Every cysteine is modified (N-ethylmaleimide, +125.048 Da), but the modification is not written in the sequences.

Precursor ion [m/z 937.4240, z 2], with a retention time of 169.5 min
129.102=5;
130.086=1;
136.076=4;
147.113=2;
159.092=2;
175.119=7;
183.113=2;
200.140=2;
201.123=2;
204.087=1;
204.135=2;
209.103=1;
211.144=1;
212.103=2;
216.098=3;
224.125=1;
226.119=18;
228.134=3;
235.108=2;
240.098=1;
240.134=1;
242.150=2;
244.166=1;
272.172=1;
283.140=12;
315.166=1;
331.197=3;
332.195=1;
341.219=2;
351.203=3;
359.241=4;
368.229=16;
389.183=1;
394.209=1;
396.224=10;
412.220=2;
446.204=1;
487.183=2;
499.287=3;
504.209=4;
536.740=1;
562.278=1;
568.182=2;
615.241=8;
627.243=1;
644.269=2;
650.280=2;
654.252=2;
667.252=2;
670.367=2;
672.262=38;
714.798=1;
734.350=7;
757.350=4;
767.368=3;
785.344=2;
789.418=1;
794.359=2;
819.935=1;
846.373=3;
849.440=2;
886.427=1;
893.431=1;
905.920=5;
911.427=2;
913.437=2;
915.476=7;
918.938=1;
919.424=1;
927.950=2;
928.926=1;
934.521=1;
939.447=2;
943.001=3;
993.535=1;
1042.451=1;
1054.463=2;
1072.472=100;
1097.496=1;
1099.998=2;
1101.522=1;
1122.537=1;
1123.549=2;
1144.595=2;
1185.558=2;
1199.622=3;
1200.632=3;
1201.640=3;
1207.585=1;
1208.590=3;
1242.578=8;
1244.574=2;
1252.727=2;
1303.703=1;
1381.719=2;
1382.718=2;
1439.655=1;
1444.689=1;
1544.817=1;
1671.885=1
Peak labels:
175.12	y1
359.24	y3
846.37	y7
1072.47	y9
536.74	y9++
1185.56	y10
1242.58	y11
734.35	y13++
504.21	b4
1054.46	y9-H2O
487.18	b4-NH3
615.24	b5-NH3
672.26	b6-NH3
785.34	b7-NH3
216.10	a2
211.14	internal IP
226.12	internal PQ
283.14	internal PQG
389.18	internal YPQ
396.22	internal PQGI
446.20	internal YPQG
136.08	immonium Y
ID: QDYPQGIPECGSDALR
Assignment confidence: 0.99
Mods: only the fixed ones; Elemental formula: C79H120N22O29S; Calculated monoisotopic mass: 1872.8312 Da; Share of listed intensity explained: 59%; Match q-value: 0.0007; Measured neutral mass: 1872.833 Da; Order not shown by the fragments: Q1-Y3, P8-E9, C10-D13, A14-L15

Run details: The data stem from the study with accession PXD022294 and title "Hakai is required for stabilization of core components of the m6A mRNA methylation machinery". The biological source of the sample is Drosophila melanogaster. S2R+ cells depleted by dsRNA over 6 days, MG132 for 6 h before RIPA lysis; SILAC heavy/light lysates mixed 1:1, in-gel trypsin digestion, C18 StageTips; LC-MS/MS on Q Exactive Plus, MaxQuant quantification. The protease used was trypsin. The measurements used Q Exactive Plus as the mass spectrometer and HCD for fragmentation.